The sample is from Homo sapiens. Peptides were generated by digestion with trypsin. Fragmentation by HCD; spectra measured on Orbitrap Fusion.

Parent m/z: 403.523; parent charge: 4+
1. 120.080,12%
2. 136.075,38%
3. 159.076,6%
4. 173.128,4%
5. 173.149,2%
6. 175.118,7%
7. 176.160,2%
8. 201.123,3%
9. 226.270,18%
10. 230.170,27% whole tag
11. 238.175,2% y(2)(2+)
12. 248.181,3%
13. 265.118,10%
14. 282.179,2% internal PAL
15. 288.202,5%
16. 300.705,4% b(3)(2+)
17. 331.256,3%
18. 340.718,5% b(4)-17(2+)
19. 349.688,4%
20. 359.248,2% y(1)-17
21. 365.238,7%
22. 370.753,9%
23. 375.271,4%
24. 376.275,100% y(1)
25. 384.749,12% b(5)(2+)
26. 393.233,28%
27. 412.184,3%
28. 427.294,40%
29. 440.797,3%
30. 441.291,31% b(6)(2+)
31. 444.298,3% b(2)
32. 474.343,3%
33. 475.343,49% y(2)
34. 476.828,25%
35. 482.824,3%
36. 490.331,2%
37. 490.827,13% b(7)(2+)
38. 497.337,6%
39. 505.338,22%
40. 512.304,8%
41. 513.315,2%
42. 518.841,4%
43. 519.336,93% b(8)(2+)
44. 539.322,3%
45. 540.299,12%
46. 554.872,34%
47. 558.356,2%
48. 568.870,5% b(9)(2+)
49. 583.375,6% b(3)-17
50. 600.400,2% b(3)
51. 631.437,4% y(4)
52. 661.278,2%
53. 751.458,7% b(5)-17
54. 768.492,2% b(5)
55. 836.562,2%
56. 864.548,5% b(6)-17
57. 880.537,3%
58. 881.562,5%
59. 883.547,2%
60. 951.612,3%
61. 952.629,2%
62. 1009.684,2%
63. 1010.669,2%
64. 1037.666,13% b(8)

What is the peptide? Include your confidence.
1. [+229.1629]-TLRPALVGVVK[+229.1629], 99%